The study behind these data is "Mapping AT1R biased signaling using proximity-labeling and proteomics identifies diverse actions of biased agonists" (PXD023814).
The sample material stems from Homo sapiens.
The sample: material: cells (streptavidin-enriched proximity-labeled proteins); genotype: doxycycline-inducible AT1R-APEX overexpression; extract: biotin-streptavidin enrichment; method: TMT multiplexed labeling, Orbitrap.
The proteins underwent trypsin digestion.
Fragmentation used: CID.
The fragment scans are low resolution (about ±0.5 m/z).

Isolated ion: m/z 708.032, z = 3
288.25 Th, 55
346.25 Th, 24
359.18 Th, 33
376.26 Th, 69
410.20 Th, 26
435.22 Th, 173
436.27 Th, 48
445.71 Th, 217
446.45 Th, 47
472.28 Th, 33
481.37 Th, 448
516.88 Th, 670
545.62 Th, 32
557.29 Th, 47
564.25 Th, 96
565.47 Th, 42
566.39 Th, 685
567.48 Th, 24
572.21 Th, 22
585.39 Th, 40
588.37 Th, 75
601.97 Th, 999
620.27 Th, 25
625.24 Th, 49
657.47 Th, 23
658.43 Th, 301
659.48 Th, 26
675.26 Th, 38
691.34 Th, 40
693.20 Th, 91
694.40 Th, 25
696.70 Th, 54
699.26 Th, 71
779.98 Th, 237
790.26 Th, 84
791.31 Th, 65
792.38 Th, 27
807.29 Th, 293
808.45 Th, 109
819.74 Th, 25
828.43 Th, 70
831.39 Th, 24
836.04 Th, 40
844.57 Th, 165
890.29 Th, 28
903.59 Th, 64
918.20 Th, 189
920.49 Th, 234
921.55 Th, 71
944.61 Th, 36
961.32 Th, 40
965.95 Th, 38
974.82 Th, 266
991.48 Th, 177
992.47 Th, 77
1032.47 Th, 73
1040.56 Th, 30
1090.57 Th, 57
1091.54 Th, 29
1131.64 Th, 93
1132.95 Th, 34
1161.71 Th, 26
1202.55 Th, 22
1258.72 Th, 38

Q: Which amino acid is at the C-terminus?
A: Arginine (R).

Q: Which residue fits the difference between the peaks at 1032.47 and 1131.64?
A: Subtraction gives 99.17, which matches the residue mass of valine (V) (99.07).

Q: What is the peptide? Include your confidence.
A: [TMT6plex]-DM[Oxidation]AGAQAAAVALNEEFLR 0.99

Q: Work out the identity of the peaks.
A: 288.25 is y2 | 435.22 is y3 | 564.25 is y4 | 693.20 is y5 | 807.29 is y6 | 920.49 is y7 | 991.48 is y8 | 1090.57 is y9 | 1161.71 is y10 | 620.27 is b4 | 691.34 is b5 | 890.29 is b7 | 445.71 is b7 2+ | 481.37 is b8 2+ | 1032.47 is b9 | 516.88 is b9 2+ | 1131.64 is b10 | 566.39 is b10 2+ | 1202.55 is b11 | 601.97 is b11 2+ | 658.43 is b12 2+ | 779.98 is b14 2+ | 844.57 is b15 2+ | 918.20 is b16 2+ | 974.82 is b17 2+ | 790.26 is y6-NH3 | 557.29 is b10-H2O 2+ | 436.27 is y3 iso1 | 808.45 is y6 iso1 | 921.55 is y7 iso1 | 992.47 is y8 iso1 | 1091.54 is y9 iso1

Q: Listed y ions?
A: y2, y3, y4, y5, y6, y7, y8, y9 and y10.